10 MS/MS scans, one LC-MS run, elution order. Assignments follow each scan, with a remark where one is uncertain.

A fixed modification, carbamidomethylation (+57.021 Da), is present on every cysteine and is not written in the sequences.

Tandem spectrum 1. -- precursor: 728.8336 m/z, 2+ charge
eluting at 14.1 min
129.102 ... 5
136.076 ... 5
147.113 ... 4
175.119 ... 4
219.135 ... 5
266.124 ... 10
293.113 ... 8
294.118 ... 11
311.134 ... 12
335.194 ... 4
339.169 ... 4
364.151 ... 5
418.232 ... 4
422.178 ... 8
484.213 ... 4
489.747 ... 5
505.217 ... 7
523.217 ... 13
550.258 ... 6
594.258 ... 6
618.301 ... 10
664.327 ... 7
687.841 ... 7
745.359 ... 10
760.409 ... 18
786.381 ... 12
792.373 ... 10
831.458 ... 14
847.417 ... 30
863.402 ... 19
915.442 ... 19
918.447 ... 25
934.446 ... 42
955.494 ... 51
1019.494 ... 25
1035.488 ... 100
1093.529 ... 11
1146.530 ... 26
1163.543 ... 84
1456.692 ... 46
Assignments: {"175.12": "y(1) +R", "792.37": "y(7)", "863.40": "y(8) +A", "934.45": "y(9) +A", "1035.49": "y(10) +T", "1163.54": "y(11) +Q", "294.12": "b(3) +[Formyl]-AGH", "422.18": "b(4) +Q", "523.22": "b(5) +T", "594.26": "b(6) +A", "1146.53": "y(11)-17", "505.22": "b(5)-18", "266.12": "a(3)"}
Shortlist:
1. [Formyl]-AGHQTAAESWGTGR, unlikely

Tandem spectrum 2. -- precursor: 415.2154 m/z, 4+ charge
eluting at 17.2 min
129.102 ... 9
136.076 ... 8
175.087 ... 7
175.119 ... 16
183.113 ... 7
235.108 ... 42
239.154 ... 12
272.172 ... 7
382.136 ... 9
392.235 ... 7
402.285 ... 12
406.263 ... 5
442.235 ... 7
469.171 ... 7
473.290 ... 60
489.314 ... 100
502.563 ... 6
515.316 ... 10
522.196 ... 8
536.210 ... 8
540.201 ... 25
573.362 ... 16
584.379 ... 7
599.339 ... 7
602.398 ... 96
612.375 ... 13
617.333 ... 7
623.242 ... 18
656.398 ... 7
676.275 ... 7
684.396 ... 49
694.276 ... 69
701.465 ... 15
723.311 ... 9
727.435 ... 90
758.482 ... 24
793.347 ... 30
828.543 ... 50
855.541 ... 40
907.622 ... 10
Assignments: {"175.12": "y(1) +R", "402.29": "y(3) +VK", "489.31": "y(4) +S", "602.40": "y(5) +L", "701.47": "y(6) +V", "758.48": "y(7) +G", "855.54": "y(8) +P", "235.11": "a(2)", "382.14": "internal HED"}
Shortlist:
1. DFASHEDPGVLSVKR selected as M+1, confident
Elemental formula: C72H113N21O24
Calculated monoisotopic mass: 1655.8267 Da
Explained intensity: 38%
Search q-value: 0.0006
From protein: Transaldolase (CHLRE_01g032650v5, A0A2K3E6V1)

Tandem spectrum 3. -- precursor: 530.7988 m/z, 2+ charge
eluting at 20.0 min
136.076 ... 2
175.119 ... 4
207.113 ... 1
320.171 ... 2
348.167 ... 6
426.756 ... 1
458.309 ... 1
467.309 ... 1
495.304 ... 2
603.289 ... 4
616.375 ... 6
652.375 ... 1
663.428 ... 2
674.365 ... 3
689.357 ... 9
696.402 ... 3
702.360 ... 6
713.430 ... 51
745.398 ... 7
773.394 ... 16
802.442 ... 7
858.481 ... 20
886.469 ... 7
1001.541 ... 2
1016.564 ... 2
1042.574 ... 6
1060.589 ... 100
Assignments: {"175.12": "y(1) +R", "458.31": "y(4) +VAL", "616.38": "y(6) +GT", "713.43": "y(7) +P", "348.17": "b(2) +[Formyl]-YR", "603.29": "b(5) +PGT", "702.36": "b(6) +V", "773.39": "b(7) +A", "696.40": "y(7)-17", "426.76": "y(8)-17^2", "320.17": "a(2)", "674.37": "a(6)", "745.40": "a(7)", "1060.59": "prec", "136.08": "imm(Y)"}
Shortlist:
1. [Formyl]-YRPGTVALR, likely

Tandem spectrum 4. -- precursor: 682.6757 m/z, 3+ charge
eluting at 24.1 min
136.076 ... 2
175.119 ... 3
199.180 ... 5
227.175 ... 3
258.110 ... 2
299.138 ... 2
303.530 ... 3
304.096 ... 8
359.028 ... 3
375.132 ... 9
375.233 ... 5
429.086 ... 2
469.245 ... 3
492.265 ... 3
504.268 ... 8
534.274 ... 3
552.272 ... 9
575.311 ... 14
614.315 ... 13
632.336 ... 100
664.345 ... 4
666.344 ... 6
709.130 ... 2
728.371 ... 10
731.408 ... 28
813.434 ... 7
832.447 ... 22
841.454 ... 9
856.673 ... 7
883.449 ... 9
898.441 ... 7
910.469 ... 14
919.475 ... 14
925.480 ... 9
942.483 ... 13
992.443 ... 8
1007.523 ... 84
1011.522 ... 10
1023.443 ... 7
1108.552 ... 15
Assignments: {"469.25": "y(5)", "813.43": "y(9)", "910.47": "y(10) +P", "1007.52": "y(11) +P", "504.27": "y(11)^2", "304.10": "b(2) +[Formyl]-M[Oxidation]Q", "375.13": "b(3) +A", "614.32": "y(13)-18^2", "666.34": "b(6)-64"}
Shortlist:
1. [Formyl]-M[Oxidation]QAILEAHTPPSGSLGAGHK, possible

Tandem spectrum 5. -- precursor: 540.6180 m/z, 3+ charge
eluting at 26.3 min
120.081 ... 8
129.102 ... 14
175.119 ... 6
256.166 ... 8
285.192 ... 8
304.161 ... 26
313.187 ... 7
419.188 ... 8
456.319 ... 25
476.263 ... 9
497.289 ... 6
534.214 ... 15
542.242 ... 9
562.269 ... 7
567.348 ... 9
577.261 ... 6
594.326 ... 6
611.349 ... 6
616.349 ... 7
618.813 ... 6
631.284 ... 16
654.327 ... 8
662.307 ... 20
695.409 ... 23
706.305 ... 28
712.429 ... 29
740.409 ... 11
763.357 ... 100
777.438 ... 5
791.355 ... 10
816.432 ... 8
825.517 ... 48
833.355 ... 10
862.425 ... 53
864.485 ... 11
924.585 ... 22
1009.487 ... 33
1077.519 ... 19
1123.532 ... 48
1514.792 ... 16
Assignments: {"175.12": "y(1) +R", "304.16": "y(2) +E", "419.19": "y(3) +D", "534.21": "y(4) +D", "662.31": "y(5) +K", "763.36": "y(6) +T", "862.43": "y(7) +V", "1009.49": "y(8) +F", "1123.53": "y(9) +N", "562.27": "y(9)^2", "618.81": "y(10)^2 +I", "654.33": "y(11)^2 +A", "313.19": "b(3) +[Formyl]-KGV", "611.35": "b(6) +AIN", "594.33": "b(6)-17", "740.41": "b(7)-18", "129.10": "a(1)", "285.19": "a(3)", "120.08": "imm(F)"}
Shortlist:
1. [Formyl]-KGVAINFVTKDDER, possible
2. K[Formyl]GVAINFVTKDDER, unlikely
These differ only in where the modification sits.

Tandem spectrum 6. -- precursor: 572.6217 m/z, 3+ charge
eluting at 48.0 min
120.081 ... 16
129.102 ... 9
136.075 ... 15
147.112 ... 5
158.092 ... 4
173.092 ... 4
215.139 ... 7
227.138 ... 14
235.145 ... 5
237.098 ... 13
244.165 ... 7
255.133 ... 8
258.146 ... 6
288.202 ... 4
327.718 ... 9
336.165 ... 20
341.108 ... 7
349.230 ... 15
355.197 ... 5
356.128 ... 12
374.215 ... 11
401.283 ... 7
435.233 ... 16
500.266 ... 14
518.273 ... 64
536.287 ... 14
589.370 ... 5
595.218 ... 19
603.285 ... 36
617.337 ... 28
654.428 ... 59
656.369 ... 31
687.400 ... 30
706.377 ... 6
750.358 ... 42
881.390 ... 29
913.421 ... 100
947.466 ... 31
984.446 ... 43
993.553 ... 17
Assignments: {"374.22": "y(3) +AQR", "603.29": "y(5) +ND", "750.36": "y(6) +F", "913.42": "y(7) +Y", "984.45": "y(8) +A", "237.10": "b(2) +[Formyl]-HA", "336.17": "b(3) +V", "435.23": "b(4) +V", "536.29": "b(5) +T", "158.09": "y(1)-17", "518.27": "b(5)-18", "617.34": "b(6)-18", "120.08": "imm(F)", "136.08": "imm(Y)"}
Shortlist:
1. [Formyl]-HAVVTVPAYFNDAQR, probable
Elemental formula: C77H114N22O23
Calculated monoisotopic mass: 1714.8427 Da
Precursor error: +0.3 ppm
Explained intensity: 54%
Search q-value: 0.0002

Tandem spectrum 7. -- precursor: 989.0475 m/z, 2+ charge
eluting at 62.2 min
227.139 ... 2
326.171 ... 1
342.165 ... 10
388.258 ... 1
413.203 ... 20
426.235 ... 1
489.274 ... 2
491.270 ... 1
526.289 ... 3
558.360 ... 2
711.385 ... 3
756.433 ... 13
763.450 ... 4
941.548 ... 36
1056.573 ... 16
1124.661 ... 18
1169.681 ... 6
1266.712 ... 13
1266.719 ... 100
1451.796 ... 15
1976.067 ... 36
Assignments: {"489.27": "y(4)", "756.43": "y(7) +GPL", "941.55": "y(9) +GK", "1056.57": "y(10) +D", "1169.68": "y(11) +I", "1266.72": "y(12) +P", "1451.80": "y(14) +GQ", "227.14": "b(2) +[Formyl]-VV", "342.17": "b(3) +D", "413.20": "b(4) +A", "526.29": "b(5) +L", "326.17": "internal PID", "426.24": "internal PLTN"}
Shortlist:
1. [Formyl]-VVDALGQPIDGKGPLTNVR, probable
Elemental formula: C86H145N25O28
Calculated monoisotopic mass: 1976.0691 Da
Precursor error: +5.7 ppm
Explained intensity: 74%
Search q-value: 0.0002
From protein: ATP synthase subunit alpha (atpA, Q96550)

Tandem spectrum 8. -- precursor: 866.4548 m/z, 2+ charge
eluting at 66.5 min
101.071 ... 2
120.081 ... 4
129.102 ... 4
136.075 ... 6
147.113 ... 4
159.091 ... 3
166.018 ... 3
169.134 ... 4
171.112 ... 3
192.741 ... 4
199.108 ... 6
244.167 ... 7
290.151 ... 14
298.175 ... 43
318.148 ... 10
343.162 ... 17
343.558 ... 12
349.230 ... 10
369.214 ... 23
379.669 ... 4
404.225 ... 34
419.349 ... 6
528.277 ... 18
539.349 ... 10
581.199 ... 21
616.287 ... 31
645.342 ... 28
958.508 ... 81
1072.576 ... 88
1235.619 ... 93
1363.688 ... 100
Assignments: {"404.23": "y(3) +TQR", "1072.58": "y(9)", "1235.62": "y(10) +Y", "1363.69": "y(11) +Q", "199.11": "b(2) +[Formyl]-AV", "298.18": "b(3) +V", "369.21": "b(4) +A", "528.28": "y(9)-17^2", "171.11": "a(2)", "101.07": "imm(Q)", "136.08": "imm(Y)"}
Shortlist:
1. [Formyl]-AVVAQYNAEQLITQR, unlikely

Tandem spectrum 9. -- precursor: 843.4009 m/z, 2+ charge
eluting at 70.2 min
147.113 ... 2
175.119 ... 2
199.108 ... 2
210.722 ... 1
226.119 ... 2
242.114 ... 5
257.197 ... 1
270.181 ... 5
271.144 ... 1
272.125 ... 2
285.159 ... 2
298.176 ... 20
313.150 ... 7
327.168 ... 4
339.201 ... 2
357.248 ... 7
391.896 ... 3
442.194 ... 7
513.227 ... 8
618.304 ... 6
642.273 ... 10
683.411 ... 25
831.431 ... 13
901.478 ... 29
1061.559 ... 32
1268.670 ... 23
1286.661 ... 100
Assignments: {"147.11": "y(1) +K", "618.30": "y(6)", "242.11": "b(3) +[Formyl]-AAA", "313.15": "b(4) +A", "442.19": "b(5) +E", "513.23": "b(6) +A", "642.27": "b(7) +E"}
Shortlist:
1. [Formyl]-AAAAEAEAAAAAAAEAEAK, possible

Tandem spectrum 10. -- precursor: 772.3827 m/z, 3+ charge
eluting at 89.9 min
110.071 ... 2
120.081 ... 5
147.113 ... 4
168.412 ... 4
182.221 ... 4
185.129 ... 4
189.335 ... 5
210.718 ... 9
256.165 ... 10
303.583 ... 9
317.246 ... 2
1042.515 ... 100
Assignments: {"147.11": "y(1) +K", "1042.52": "y(9)", "185.13": "b(2) +AL", "256.17": "b(3) +A", "110.07": "imm(H)", "120.08": "imm(F)"}
Shortlist:
1. ALALVGDFNNWAPAEGHWAFK selected as M+1, unlikely
2. ALALVGDFNN[Deamidated]WAPAEGHWAFK, unlikely
3. ALALVGDFN[Deamidated]NWAPAEGHWAFK, unlikely
A deamidated peptide is hard to tell from a heavier isotope of the unmodified one.

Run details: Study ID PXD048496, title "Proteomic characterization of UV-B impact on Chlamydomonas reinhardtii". Species: Chlamydomonas reinhardtii. Proteolytic enzyme: trypsin. Tandem mass spectra were obtained on Q Exactive HF.